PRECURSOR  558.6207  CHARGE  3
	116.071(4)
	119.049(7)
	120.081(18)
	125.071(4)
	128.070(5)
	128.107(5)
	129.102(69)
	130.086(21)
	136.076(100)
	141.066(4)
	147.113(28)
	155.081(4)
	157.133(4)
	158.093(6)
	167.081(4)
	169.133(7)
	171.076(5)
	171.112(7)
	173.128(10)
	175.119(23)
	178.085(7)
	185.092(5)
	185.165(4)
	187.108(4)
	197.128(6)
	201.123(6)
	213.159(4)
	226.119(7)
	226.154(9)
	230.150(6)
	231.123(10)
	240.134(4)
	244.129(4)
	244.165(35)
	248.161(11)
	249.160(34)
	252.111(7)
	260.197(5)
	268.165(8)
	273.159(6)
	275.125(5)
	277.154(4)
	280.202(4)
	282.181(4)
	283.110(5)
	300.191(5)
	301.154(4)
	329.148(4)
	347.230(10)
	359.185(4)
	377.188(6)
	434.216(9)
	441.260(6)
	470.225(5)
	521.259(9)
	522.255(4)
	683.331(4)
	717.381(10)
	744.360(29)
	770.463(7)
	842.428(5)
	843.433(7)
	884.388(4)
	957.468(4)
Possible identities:
1. RANVTSDVNPVSADTK: 99%
Precursor error: +1.3 ppm | Bond coverage: 8 of 15 | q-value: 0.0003 | Measured neutral mass: 1672.840 Da | Residues whose order the peaks leave open: R1-V4, T5-D7, P10-V11, A13-D14
Peak identities:
ion	m/z
y1	147.113
y2	248.161
y4	434.216
y5	521.259
y7	717.381
y7^2+	359.185
b4	441.260
b7	744.360
b8	843.433
b9	957.468
y1-H2O	129.102
y1-NH3	130.086
y2-H2O	230.150
y2-NH3^2+	116.071
internal-DVN	329.148
internal-PVSAD	470.225

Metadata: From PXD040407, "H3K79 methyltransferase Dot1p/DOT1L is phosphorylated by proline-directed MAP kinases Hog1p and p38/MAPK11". The sample derives from Saccharomyces cerevisiae. The sample: material: purified Dot1p protein (gel band). Protein digestion was performed with trypsin. The experiment used Q Exactive HF as its mass spectrometer.